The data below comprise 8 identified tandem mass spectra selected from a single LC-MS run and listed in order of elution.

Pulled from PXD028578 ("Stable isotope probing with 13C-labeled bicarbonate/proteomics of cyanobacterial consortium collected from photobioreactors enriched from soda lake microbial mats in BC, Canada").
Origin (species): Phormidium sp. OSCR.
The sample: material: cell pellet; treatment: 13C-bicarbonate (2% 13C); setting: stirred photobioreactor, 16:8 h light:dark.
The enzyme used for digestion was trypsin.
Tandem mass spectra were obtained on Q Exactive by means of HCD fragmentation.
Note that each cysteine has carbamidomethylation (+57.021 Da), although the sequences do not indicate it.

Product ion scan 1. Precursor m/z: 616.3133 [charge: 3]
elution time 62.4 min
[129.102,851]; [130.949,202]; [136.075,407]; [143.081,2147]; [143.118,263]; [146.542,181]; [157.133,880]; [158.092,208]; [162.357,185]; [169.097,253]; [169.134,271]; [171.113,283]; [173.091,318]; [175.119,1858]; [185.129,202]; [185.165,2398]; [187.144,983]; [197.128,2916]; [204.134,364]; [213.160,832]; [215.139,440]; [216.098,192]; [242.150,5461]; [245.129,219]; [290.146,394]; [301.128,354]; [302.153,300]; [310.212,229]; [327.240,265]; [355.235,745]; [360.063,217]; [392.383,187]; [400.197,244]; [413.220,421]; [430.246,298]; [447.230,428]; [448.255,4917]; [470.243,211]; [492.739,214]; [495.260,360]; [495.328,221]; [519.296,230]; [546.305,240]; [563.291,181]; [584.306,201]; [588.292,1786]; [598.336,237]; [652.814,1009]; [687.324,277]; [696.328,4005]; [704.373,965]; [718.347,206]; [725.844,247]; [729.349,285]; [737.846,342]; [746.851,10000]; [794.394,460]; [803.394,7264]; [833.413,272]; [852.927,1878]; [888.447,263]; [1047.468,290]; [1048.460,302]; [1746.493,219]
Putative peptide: AAVLTSEGERESAVNSAR
Certainty: firm, 99%
Not ruled out: none
Molecular formula: C74H127N25O30
Explained intensity: 76%
Cleavages seen: 13 of 17
Precursor neutral mass: 1845.918 Da
Order not fixed by the main ion series: G8-E9, S12-A13, N15-A17
Annotated peaks: 143.081 (b2), 143.118 (AV-CO internal), 158.092 (y1-NH3), 171.113 (AV internal), 175.119 (y1), 185.165 (VL-CO internal), 187.144 (LT-CO internal), 197.128 (LT-H2O internal), 213.160 (VL internal), 215.139 (LT internal), 242.150 (b3), 327.240 (a4), 355.235 (b4), 447.230 (y4), 495.260 (y9(2+)), 546.305 (y5), 588.292 (y11(2+)), 652.814 (y12(2+)), 687.324 (y13-H2O(2+)), 696.328 (y13(2+)), 704.373 (y7), 737.846 (y14-H2O(2+)), 746.851 (y14(2+)), 794.394 (y15-H2O(2+)), 803.394 (y15(2+)), 833.413 (y8), 852.927 (y16(2+)), 888.447 (y17(2+))

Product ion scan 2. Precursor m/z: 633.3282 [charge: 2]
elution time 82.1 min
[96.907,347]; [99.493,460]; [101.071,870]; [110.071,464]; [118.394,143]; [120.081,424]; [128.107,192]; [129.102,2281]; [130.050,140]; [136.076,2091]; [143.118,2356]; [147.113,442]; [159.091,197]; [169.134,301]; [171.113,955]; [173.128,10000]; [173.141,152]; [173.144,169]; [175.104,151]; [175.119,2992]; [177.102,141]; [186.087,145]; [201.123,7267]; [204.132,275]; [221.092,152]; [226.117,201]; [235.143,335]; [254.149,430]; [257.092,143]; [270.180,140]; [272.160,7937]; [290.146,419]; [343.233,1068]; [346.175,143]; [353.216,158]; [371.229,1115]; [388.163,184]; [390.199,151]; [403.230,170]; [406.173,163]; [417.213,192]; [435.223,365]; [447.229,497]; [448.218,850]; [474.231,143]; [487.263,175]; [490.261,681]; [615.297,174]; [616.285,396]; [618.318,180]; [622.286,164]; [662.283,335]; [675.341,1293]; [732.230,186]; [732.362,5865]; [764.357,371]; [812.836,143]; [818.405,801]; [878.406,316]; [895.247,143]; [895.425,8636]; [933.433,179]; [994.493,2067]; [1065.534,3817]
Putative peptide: TVAVYGGQSIDR
Certainty: firm, 99%
Not ruled out: none
Molecular formula: C54H88N16O19
Explained intensity: 84%
Cleavages seen: 10 of 11
Precursor neutral mass: 1264.642 Da
Order not fixed by the main ion series: T1-V2
Annotated peaks: 101.071 (immonium Q), 136.076 (immonium Y), 143.118 (VA-CO internal), 171.113 (VA internal), 173.128 (a2), 175.119 (y1), 186.087 (GQ internal), 201.123 (b2), 221.092 (YG internal), 254.149 (b3-H2O), 270.180 (VAV internal), 272.160 (b3), 290.146 (y2), 343.233 (a4), 353.216 (b4-H2O), 371.229 (b4), 403.230 (y3), 406.173 (YGGQ internal), 448.218 (y8(2+)), 490.261 (y4), 618.318 (y5), 675.341 (y6), 732.362 (y7), 878.406 (y8-NH3), 895.425 (y8), 994.493 (y9), 1065.534 (y10)

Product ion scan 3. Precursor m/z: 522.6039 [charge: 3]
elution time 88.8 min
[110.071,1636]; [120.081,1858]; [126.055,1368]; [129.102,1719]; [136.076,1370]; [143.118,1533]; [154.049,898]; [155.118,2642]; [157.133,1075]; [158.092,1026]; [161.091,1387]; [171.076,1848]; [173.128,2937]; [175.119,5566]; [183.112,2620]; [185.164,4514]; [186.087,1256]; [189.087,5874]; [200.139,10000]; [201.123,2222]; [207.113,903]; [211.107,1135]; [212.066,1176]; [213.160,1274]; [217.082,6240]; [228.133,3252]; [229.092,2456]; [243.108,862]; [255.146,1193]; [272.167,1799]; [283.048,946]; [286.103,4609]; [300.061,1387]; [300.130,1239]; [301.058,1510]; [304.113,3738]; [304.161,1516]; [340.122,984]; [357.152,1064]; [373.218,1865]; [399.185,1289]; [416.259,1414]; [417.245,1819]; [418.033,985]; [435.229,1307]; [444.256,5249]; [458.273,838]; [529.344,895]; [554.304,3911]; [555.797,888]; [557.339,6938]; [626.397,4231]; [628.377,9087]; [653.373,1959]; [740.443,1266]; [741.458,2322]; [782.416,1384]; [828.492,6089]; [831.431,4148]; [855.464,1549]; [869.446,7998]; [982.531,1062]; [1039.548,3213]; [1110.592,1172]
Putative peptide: NLNNAGISEVHIER
Certainty: firm, 99%
Not ruled out: none
Molecular formula: C65H108N22O23
Explained intensity: 32%
Cleavages seen: 11 of 13
Precursor neutral mass: 1564.790 Da
Order not fixed by the main ion series: N1-L2
Annotated peaks: 110.071 (immonium H), 158.092 (y1-NH3), 175.119 (y1), 200.139 (a2), 211.107 (b2-NH3), 228.133 (b2), 243.108 (NAG internal), 300.130 (NNA internal), 304.161 (y2), 357.152 (NNAG internal), 417.245 (y3), 435.229 (y7(2+)), 554.304 (y4), 555.797 (y10(2+)), 653.373 (y5), 782.416 (y6), 869.446 (y7), 982.531 (y8), 1039.548 (y9), 1110.592 (y10)

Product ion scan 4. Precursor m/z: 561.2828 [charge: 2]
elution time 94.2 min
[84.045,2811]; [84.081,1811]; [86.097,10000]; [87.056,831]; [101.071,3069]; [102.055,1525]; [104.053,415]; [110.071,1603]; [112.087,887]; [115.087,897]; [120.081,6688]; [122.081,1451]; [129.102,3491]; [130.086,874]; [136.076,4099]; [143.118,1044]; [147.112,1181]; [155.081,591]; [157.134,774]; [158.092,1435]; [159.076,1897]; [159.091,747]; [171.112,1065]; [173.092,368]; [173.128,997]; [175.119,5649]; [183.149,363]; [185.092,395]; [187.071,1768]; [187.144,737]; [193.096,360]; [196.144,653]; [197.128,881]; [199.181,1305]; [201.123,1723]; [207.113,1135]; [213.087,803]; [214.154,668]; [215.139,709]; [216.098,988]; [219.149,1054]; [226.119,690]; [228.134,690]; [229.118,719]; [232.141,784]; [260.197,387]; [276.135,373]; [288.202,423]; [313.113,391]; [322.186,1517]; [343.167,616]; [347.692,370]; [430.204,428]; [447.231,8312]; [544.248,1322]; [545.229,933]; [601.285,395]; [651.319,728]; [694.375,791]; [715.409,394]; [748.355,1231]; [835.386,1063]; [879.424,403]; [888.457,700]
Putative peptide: DAGYEVIQAR
Certainty: good, 90%
Not ruled out: none
Molecular formula: C48H76N14O17
Explained intensity: 38%
Cleavages seen: 4 of 9
Precursor neutral mass: 1120.551 Da
Order not fixed by the main ion series: D1-A2, G3-Y4, E5-I7, Q8-A9
Annotated peaks: 84.045 (immonium E-H2O), 86.097 (immonium L/I), 101.071 (immonium Q), 102.055 (immonium E), 112.087 (immonium R-NH3), 136.076 (immonium Y), 158.092 (y1-NH3), 159.076 (a2), 175.119 (y1), 187.071 (b2), 216.098 (a3), 715.409 (y6), 748.355 (b7)

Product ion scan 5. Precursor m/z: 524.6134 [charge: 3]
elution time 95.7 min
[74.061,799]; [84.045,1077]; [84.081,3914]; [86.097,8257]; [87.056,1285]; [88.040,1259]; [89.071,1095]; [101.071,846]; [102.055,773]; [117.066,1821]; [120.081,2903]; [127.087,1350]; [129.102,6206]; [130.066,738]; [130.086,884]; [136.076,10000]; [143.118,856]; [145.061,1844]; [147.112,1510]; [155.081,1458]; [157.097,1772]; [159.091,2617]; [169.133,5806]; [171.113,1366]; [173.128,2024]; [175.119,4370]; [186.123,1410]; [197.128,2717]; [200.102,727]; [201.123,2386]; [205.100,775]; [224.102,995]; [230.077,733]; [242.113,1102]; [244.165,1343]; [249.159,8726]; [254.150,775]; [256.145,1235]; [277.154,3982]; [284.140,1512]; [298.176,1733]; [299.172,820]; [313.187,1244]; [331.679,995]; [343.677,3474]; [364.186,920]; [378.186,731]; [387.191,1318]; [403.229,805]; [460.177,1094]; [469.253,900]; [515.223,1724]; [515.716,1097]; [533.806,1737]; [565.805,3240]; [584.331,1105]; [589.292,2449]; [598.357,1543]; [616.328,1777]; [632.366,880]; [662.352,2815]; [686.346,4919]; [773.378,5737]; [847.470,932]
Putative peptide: SGPVTPWGKPTLGM[Oxidation]K
Certainty: firm, 99%
Not ruled out: none
Molecular formula: C71H114N18O20S
Explained intensity: 34%
Cleavages seen: 7 of 14
Precursor neutral mass: 1570.818 Da
Order not fixed by the main ion series: S1-G2, P6-W7, G8-K9, P10-M14
Annotated peaks: 74.061 (y1(2+)), 84.081 (immonium K-NH3), 86.097 (immonium L/I), 117.066 (a2), 129.102 (y1-H2O), 130.086 (y1-NH3), 145.061 (b2), 147.112 (y1), 159.091 (immonium W), 224.102 (b3-H2O), 242.113 (b3), 254.150 (GPV internal), 298.176 (PVT internal), 331.679 (y6(2+)), 469.253 (PWGK internal), 533.806 (y10-CH4SO(2+)), 565.805 (y10(2+)), 584.331 (y11-CH4SO(2+)), 598.357 (y6-CH4SO), 616.328 (y11(2+)), 662.352 (y6), 847.470 (y8)
Apparently also in the isolation window: YLSPGELDR/2 at m/z 525.27, with 175.119 (y1), 277.154 (b2), 364.186 (b3), 403.229 (y3), 589.292 (y5), 686.346 (y6), 773.378 (y7)

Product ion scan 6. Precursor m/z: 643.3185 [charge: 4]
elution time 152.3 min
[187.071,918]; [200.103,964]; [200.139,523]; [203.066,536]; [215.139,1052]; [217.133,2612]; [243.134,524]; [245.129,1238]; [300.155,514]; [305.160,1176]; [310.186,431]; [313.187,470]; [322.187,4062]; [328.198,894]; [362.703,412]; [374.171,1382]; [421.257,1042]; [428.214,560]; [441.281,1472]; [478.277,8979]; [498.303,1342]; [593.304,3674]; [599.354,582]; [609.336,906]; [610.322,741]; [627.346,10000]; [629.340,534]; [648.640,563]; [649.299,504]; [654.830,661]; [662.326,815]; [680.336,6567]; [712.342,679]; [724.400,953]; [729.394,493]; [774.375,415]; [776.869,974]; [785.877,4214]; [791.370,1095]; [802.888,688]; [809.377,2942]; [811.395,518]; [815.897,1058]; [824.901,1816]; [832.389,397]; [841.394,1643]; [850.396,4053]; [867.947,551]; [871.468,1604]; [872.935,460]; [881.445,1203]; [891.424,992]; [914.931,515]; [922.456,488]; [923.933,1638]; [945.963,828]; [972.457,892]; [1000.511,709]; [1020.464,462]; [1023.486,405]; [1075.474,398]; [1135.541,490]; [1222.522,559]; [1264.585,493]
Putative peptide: KAQLGEPFEFDRETLESDGVFR
Certainty: firm, 99%
Not ruled out: none
Molecular formula: C114H172N30O38
Explained intensity: 92%
Cleavages seen: 18 of 21
Precursor neutral mass: 2569.245 Da
Order not fixed by the main ion series: K1-A2, R12-E13, F21-R22
Annotated peaks: 187.071 (GE internal), 200.103 (AQ internal), 200.139 (b2), 203.066 (SD internal), 215.139 (TL internal), 217.133 (PF-CO internal), 243.134 (LE internal), 245.129 (PF internal), 300.155 (LGE internal), 305.160 (y2-NH3), 310.186 (b3-H2O), 313.187 (AQL internal), 322.187 (y2), 328.198 (b3), 362.703 (b7(2+)), 374.171 (EPF internal), 421.257 (y3), 428.214 (QLGE internal), 441.281 (b4), 478.277 (y4), 498.303 (b5), 593.304 (y5), 599.354 (a6), 609.336 (b6-H2O), 610.322 (b6-NH3), 627.346 (b6), 648.640 (y16(3+)), 654.830 (y11(2+)), 662.326 (y6-H2O), 680.336 (y6), 712.342 (y12(2+)), 724.400 (b7), 774.375 (b13(2+)), 776.869 (y13-H2O(2+)), 785.877 (y13(2+)), 791.370 (y7-H2O), 809.377 (y7), 815.897 (b14-H2O(2+)), 824.901 (b14(2+)), 841.394 (y14-H2O(2+)), 850.396 (y14(2+)), 871.468 (b8), 872.935 (b15-NH3(2+)), 881.445 (b15(2+)), 914.931 (y15-H2O(2+)), 922.456 (y8), 923.933 (y15(2+)), 945.963 (b16(2+)), 972.457 (y16(2+)), 1000.511 (b9)

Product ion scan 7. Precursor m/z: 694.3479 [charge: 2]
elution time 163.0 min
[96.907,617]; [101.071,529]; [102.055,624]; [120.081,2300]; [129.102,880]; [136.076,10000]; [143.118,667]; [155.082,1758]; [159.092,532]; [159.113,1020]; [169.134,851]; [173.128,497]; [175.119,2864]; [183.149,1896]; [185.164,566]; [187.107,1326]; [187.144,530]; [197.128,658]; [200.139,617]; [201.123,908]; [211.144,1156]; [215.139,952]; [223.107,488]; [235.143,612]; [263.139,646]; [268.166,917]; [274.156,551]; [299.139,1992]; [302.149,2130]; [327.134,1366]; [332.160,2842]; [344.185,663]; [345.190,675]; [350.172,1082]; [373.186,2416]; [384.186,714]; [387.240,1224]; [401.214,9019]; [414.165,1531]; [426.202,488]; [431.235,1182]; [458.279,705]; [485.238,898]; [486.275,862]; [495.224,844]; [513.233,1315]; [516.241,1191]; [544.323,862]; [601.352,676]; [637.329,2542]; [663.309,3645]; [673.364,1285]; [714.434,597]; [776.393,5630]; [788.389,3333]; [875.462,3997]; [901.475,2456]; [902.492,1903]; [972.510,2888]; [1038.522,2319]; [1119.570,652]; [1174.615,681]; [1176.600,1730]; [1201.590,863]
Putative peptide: VSYYVLFDPER
Certainty: firm, 99%
Not ruled out: none
Molecular formula: C66H94N14O19
Explained intensity: 57%
Cleavages seen: 8 of 10
Precursor neutral mass: 1386.681 Da
Order not fixed by the main ion series: V1-S2, P9-E10
Annotated peaks: 102.055 (immonium E), 120.081 (immonium F), 136.076 (immonium Y), 159.113 (a2), 175.119 (y1), 187.107 (b2), 235.143 (YV-CO internal), 263.139 (YV internal), 299.139 (YY-CO internal), 327.134 (YY internal), 332.160 (y5(2+)), 350.172 (b3), 384.186 (y3-NH3), 401.214 (y3), 414.165 (SYY internal), 426.202 (YYV internal), 485.238 (a4), 495.224 (b4-H2O), 513.233 (b4), 516.241 (y4), 663.309 (y5), 776.393 (y6), 875.462 (y7), 1038.522 (y8), 1201.590 (y9)

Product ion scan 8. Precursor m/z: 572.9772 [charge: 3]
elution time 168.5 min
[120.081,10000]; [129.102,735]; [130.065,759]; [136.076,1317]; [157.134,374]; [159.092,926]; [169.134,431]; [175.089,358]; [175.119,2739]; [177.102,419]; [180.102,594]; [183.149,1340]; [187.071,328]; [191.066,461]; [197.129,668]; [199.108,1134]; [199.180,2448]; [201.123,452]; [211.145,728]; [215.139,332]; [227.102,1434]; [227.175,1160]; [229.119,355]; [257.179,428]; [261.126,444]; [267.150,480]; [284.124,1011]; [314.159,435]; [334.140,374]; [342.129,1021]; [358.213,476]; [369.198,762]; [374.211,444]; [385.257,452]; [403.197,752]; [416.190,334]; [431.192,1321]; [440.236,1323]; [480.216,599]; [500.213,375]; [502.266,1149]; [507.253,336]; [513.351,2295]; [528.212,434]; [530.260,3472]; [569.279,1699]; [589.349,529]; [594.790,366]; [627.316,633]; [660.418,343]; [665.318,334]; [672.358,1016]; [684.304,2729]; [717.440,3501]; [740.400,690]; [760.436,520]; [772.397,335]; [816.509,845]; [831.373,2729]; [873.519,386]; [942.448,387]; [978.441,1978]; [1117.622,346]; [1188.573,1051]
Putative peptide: LLM[Oxidation]PEDWVGFPLRK
Certainty: firm, 99%
Not ruled out: none
Molecular formula: C81H125N19O20S
Explained intensity: 38%
Cleavages seen: 7 of 13
Precursor neutral mass: 1715.910 Da
Order not fixed by the main ion series: P4-E5, D6-W7, P11-K14
Annotated peaks: 120.081 (immonium F), 129.102 (y1-H2O), 159.092 (immonium W), 199.180 (a2), 227.175 (b2), 257.179 (y4(2+)), 342.129 (PED internal), 358.213 (FPL internal), 374.211 (b3), 513.351 (y4), 528.212 (PEDW internal), 660.418 (y5), 672.358 (y11(2+)), 717.440 (y6), 816.509 (y7), 1117.622 (y9)